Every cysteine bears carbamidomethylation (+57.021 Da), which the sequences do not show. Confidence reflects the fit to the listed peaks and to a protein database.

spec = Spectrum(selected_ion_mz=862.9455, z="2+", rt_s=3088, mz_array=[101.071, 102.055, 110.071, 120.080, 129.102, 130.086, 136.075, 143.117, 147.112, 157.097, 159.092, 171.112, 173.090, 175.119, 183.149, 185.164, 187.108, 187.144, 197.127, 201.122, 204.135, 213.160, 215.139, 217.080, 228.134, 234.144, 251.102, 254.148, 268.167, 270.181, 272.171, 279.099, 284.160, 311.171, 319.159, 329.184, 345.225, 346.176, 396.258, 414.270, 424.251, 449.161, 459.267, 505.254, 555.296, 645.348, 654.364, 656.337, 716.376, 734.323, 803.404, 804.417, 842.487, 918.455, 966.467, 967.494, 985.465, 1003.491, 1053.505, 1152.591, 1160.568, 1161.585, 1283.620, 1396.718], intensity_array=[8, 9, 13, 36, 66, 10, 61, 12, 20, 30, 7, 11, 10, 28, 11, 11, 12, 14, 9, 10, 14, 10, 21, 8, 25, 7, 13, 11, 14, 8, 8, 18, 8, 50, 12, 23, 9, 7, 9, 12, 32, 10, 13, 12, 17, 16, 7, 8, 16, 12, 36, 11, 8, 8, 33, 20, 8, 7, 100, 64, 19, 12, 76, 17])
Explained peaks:
m/z 175.119: y1
m/z 345.225: y3
m/z 459.267: y4
m/z 645.348: y5
m/z 716.376: y6
m/z 803.404: y7
m/z 966.467: y8
m/z 1053.505: y9
m/z 1152.591: y10
m/z 1283.620: y11
m/z 1396.718: y12
m/z 157.097: b2
m/z 228.134: b3
m/z 329.184: b4
m/z 311.171: b4-H2O
m/z 424.251: b5-H2O
m/z 555.296: b6-H2O
m/z 654.364: b7-H2O
m/z 129.102: a2
m/z 143.117: int(VA-CO)
m/z 171.112: int(VA)
m/z 173.090: int(AT)
m/z 187.108: int(VS)
m/z 187.144: int(TI-CO)
m/z 197.127: int(TI-H2O)
m/z 215.139: int(TI)
m/z 251.102: int(SY)
m/z 136.075: immonium Y
m/z 159.092: immonium W
Candidate sequences:
#1 GVATIMVSYSAWNGLR (prob. 0.99)
PTMs: none
Formula: C77H121N21O22S
Calculated monoisotopic mass: 1723.8716 Da
Cleavages seen: 13 of 15
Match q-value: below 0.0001

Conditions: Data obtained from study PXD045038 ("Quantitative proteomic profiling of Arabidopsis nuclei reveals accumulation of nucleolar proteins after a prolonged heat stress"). Organism of origin: Arabidopsis thaliana. Conditions of this sample: strain: Col-0; material: seedling nuclei; time: 15-day-old seedlings; medium: MS medium with 1% sucrose; extract: nuclear protein extract. Digested with trypsin. The instrument in this experiment was Q Exactive Plus.